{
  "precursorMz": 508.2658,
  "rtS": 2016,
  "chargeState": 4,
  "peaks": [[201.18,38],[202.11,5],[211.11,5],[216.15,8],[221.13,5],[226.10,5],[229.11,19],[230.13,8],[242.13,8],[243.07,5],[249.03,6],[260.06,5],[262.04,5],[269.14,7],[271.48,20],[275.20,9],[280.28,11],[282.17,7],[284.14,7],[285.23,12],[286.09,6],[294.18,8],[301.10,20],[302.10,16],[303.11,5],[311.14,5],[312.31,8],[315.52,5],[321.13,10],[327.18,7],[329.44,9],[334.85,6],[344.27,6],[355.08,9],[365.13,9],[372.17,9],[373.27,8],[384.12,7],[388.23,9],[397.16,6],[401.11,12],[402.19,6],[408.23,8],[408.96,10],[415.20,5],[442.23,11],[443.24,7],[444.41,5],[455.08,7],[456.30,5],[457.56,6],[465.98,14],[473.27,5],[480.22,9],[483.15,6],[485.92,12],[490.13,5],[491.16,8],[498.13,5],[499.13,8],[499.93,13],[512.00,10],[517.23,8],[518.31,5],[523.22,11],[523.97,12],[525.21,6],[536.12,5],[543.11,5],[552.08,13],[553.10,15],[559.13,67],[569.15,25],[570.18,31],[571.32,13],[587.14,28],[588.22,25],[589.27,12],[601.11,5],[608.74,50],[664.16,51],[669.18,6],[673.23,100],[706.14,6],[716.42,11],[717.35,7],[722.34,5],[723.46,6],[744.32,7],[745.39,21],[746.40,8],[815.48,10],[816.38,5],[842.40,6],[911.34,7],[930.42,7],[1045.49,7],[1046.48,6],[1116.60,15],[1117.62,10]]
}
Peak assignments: 275.20: y2 | 388.23: y3 | 517.23: y4 | 716.42: y6 | 815.48: y7 | 930.42: y8 | 465.98: y8^2 | 1045.49: y9 | 523.22: y9^2 | 1116.60: y10 | 559.13: y10^2 | 673.23: y12^2 | 301.10: b3 | 372.17: b4 | 485.92: b5 | 587.14: b6 | 355.08: b4-17 | 569.15: b6-18 | 570.18: b6-17 | 669.18: b7-17 | 408.23: y7^2 or b8^2 | 608.74: y11^2 or b12^2 | 571.32: b6-17 13C | 816.38: y7 13C | 1117.62: y10 13C
First choice: ANDANTVEVADDVKAELKK, 99%
Monoisotopic mass: 2029.0328 Da
Error: +0.7 ppm
Intensity explained: 42%
Bond coverage: 13 of 18
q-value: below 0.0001
Source protein: Swarming motility protein SwrC (swrC, O31501)
Protein positions: 321-339
Observed mass: 2029.034 Da

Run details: Source species: Bacillus subtilis subsp. subtilis NCIB 3610 = ATCC 6051 = DSM 10. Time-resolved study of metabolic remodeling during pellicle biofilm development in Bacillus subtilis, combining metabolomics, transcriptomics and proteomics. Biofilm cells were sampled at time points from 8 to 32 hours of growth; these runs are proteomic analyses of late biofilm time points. Sample conditions: strain: NCIB 3610; material: pellicle biofilm cells; time: 28 h. Digested with trypsin. Which fragmentation method? HCD. Low-resolution MS/MS; allow 0.5 m/z on fragment masses.